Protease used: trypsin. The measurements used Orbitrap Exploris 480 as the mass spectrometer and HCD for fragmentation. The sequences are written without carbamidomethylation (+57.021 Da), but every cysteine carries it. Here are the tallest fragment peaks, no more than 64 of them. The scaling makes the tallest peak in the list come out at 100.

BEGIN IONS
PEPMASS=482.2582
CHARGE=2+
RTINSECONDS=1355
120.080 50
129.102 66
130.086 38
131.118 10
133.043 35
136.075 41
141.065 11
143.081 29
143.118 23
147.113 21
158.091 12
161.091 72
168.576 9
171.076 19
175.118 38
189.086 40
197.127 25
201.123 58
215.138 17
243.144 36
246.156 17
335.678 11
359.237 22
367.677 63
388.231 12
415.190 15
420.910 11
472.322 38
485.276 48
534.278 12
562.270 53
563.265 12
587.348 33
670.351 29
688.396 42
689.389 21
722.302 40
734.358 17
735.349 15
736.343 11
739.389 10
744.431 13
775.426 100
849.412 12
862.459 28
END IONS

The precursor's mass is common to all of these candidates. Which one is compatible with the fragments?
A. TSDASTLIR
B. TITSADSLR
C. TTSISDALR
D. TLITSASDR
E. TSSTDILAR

Final answer: E, TSSTDILAR. A count of matched b and y ions gives 4 for A, 3 for B, 3 for C, 4 for D and 9 for E.

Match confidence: very strong, 99%
Matched peaks:
y1	175.118
y2	246.156
y3	359.237
y4	472.322
y5	587.348
y6	688.396
y7	775.426
y8	862.459
b2	189.086
y1-NH3	158.091
b2-H2O	171.076
a2	161.091